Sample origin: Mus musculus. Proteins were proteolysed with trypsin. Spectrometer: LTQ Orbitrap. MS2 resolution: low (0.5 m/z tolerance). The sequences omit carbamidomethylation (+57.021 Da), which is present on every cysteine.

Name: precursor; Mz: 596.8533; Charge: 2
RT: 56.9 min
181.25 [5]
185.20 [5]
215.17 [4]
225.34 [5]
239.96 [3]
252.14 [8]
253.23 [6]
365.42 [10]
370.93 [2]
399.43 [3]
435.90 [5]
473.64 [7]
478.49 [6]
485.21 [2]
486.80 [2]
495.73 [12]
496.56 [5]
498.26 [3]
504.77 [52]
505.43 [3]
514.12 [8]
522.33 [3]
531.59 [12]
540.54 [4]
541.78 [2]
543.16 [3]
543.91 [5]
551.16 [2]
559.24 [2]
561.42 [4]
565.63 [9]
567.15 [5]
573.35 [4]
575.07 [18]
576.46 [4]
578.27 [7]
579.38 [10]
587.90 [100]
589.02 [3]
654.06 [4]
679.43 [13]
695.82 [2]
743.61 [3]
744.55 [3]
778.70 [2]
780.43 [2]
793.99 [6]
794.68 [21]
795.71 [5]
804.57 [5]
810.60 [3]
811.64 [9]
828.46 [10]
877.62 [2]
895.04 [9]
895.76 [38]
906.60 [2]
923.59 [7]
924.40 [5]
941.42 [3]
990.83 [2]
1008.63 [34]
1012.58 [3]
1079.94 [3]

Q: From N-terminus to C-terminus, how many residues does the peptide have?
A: It has 11 residues.

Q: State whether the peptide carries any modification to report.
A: Yes - a heavy SILAC label on R11.

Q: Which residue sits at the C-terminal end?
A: The residue is arginine (R).

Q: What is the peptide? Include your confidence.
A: {"IALTDNSLIAR(+6.02)": "firm, 99%"}

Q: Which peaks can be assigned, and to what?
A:
181.25 y1
185.20 b2
252.14 y2
365.42 y3
399.43 b4
478.49 y4
504.77 y9²⁺
531.59 y10-H2O²⁺
565.63 y5
587.90 precursor-H2O²⁺
679.43 y6
794.68 y7
795.71 y7 isotope
810.60 b8-H2O
811.64 b8-NH3
828.46 b8
877.62 y8-H2O
895.76 y8
923.59 b9-H2O
924.40 b9-H2O isotope
1008.63 y9
1012.58 b10